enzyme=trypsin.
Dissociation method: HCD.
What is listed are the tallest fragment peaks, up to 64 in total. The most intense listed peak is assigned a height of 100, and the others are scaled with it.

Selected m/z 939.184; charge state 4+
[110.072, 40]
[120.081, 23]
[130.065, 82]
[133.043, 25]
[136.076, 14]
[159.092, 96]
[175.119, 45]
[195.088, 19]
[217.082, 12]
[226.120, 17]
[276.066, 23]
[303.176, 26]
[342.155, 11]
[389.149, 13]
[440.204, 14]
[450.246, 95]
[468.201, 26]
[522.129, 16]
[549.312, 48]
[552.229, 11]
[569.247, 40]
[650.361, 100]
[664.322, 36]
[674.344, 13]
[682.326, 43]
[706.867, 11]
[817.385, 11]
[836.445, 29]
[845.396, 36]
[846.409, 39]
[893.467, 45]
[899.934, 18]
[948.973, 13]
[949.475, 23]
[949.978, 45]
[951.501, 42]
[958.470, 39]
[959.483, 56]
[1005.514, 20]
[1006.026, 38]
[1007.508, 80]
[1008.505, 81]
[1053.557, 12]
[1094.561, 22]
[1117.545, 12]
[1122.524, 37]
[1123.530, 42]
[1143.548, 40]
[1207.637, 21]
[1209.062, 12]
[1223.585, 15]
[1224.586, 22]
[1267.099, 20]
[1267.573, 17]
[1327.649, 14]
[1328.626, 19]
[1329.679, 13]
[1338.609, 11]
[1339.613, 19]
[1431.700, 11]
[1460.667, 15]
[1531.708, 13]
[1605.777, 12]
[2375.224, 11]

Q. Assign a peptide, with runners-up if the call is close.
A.
* SGWHTIYLPDC(cam)RPLTVLC(cam)DMDTDGGGWTVFQR - 99%

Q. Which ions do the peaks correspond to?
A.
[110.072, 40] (imm H)
[120.081, 23] (imm F)
[130.065, 82] (n/a)
[133.043, 25] (imm C(cam))
[136.076, 14] (imm Y)
[159.092, 96] (imm W)
[175.119, 45] (y1)
[195.088, 19] (n/a)
[217.082, 12] (internal DT)
[226.120, 17] (n/a)
[276.066, 23] (internal DC(cam))
[303.176, 26] (y2)
[342.155, 11] (n/a)
[389.149, 13] (internal LC(cam)D)
[440.204, 14] (a4)
[450.246, 95] (y3)
[468.201, 26] (b4)
[522.129, 16] (internal C(cam)DMD)
[549.312, 48] (y4)
[552.229, 11] (n/a)
[569.247, 40] (b5)
[650.361, 100] (y5)
[664.322, 36] (b6-H2O)
[674.344, 13] (n/a)
[682.326, 43] (b6)
[706.867, 11] (n/a)
[817.385, 11] (n/a)
[836.445, 29] (y6)
[845.396, 36] (b7)
[846.409, 39] (n/a)
[893.467, 45] (y7)
[899.934, 18] (n/a)
[948.973, 13] (b16(2+))
[949.475, 23] (b16(2+) 13C)
[949.978, 45] (b16(2+) 13C2)
[951.501, 42] (n/a)
[958.470, 39] (b8)
[959.483, 56] (n/a)
[1005.514, 20] (b17(2+))
[1006.026, 38] (n/a)
[1007.508, 80] (y9)
[1008.505, 81] (y9 13C)
[1053.557, 12] (n/a)
[1094.561, 22] (n/a)
[1117.545, 12] (n/a)
[1122.524, 37] (y10)
[1123.530, 42] (y10 13C)
[1143.548, 40] (n/a)
[1207.637, 21] (n/a)
[1209.062, 12] (n/a)
[1223.585, 15] (y11)
[1224.586, 22] (y11 13C)
[1267.099, 20] (n/a)
[1267.573, 17] (n/a)
[1327.649, 14] (n/a)
[1328.626, 19] (n/a)
[1329.679, 13] (n/a)
[1338.609, 11] (y12)
[1339.613, 19] (n/a)
[1431.700, 11] (n/a)
[1460.667, 15] (n/a)
[1531.708, 13] (n/a)
[1605.777, 12] (n/a)
[2375.224, 11] (n/a)

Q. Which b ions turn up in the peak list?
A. b4, b5, b6, b7, b8, b16 and b17.

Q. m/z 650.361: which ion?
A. That's y5 at m/z 650.361, in other words the last 5 residues (TVFQR), charge 1+.

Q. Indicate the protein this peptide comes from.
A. Ficolin-1 (FCN1, O00602), residues 129 to 160 (not unique: other genes encoding it, 1).